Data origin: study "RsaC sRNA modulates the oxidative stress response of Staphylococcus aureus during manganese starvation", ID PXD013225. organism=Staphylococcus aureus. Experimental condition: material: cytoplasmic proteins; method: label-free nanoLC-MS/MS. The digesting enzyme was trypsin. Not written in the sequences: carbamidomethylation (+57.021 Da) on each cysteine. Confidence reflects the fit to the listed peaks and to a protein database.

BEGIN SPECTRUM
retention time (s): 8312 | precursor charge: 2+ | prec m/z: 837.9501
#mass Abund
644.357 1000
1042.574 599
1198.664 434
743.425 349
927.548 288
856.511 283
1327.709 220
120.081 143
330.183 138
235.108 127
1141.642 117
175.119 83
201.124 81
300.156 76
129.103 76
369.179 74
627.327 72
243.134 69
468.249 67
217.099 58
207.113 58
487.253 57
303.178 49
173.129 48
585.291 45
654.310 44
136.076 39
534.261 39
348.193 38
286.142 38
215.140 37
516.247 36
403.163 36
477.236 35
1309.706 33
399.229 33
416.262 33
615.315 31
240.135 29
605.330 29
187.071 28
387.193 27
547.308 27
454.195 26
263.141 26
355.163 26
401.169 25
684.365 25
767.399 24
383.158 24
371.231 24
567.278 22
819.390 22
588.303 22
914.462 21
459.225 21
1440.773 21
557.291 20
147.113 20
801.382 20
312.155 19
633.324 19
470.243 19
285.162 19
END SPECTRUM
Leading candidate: FSIEGVDALVPMLQR, 99%
Molecular formula: C75H123N19O22S | Calculated mass: 1673.8811 Da | Precursor error: +2.7 ppm | Bond coverage: 13 of 14 | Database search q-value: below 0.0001 | Measured neutral mass: 1673.886 Da
Peaks accounted for: 120.081 F immonium; 173.129 internal-SI-CO; 175.119 y1; 187.071 internal-EG; 201.124 internal-SI; 207.113 a2; 215.140 internal-IE-CO; 217.099 b2-H2O; 235.108 b2; 243.134 internal-IE; 286.142 internal-EGV; 300.156 internal-IEG; 303.178 y2; 330.183 b3-H2O; 348.193 b3; 401.169 internal-EGVD; 416.262 y3; 459.225 b4-H2O; 470.243 internal-PMLQ; 477.236 b4; 516.247 b5-H2O; 534.261 b5; 547.308 y4; 605.330 a6; 615.315 b6-H2O; 627.327 y5-NH3; 633.324 b6; 644.357 y5; 743.425 y6; 801.382 b8-H2O; 819.390 b8; 856.511 y7; 914.462 b9-H2O; 927.548 y8; 1042.574 y9; 1141.642 y10; 1198.664 y11; 1309.706 y12-H2O; 1327.709 y12